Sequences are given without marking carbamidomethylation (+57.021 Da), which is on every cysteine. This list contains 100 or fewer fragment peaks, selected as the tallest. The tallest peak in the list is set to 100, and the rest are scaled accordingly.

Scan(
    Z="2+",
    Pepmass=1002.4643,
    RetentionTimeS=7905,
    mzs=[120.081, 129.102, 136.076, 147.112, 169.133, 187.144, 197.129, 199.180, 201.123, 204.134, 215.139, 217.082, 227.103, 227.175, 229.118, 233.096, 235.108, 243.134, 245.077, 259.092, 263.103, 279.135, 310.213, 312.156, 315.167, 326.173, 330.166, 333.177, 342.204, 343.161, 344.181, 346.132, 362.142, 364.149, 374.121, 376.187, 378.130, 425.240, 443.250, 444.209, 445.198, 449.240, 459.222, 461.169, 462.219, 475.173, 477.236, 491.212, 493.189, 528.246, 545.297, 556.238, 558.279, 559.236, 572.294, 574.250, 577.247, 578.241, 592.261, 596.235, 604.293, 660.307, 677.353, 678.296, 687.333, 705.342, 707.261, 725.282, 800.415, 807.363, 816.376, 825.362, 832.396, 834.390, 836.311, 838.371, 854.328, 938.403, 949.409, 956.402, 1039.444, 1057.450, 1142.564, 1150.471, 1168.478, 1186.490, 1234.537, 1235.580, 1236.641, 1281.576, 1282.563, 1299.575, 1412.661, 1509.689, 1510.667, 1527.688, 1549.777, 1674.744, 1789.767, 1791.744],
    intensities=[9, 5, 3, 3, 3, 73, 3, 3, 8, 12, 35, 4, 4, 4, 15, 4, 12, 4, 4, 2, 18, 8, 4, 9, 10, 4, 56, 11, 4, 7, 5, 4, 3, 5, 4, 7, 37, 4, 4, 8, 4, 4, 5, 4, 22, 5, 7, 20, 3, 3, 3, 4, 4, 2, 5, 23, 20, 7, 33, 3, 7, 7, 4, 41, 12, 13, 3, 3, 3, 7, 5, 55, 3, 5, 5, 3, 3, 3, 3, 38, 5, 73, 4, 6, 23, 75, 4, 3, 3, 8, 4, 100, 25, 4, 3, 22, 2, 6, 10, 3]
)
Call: TLDFDILETMFTDEEGK
Estimated probability: 99%
Calculated mass: 2002.9081 Da | Bonds covered: 15 of 16
Assignments: 120.08 -> F immonium | 129.10 -> y1-H2O | 147.11 -> y1 | 187.14 -> a2 | 197.13 -> b2-H2O | 199.18 -> int. IL-CO | 201.12 -> int. LD-CO | 204.13 -> y2 | 215.14 -> b2 | 217.08 -> int. TD | 227.18 -> int. IL | 229.12 -> int. LD | 233.10 -> int. TM | 235.11 -> int. DF-CO | 243.13 -> int. LE | 245.08 -> int. DE | 259.09 -> int. EE | 263.10 -> int. DF | 312.16 -> b3-H2O | 315.17 -> y3-H2O | 326.17 -> int. LET-H2O | 330.17 -> b3 | 333.18 -> y3 | 342.20 -> int. DIL | 344.18 -> int. LET | 364.15 -> int. FTD | 374.12 -> int. DEE | 376.19 -> int. LDF | 378.13 -> int. DFD | 444.21 -> y4-H2O | 449.24 -> a4 | 459.22 -> b4-H2O | 462.22 -> y4 | 477.24 -> b4 | 491.21 -> int. LDFD | 493.19 -> int. FTDE | 559.24 -> y5-H2O | 574.25 -> b5-H2O | 577.25 -> y5 | 592.26 -> b5 | 677.35 -> a6 | 678.30 -> y6 | 687.33 -> b6-H2O | 705.34 -> b6 | 800.42 -> b7-H2O | 825.36 -> y7 | 956.40 -> y8 | 1039.44 -> y9-H2O | 1057.45 -> y9 | 1168.48 -> y10-H2O | 1186.49 -> y10 | 1281.58 -> y11-H2O | 1299.58 -> y11 | 1412.66 -> y12 | 1509.69 -> y13-H2O | 1510.67 -> y13-NH3 | 1527.69 -> y13 | 1674.74 -> y14 | 1789.77 -> y15

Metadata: Organism: Staphylococcus aureus. The protease here was trypsin. Acquisition instrument: Orbitrap Fusion Lumos.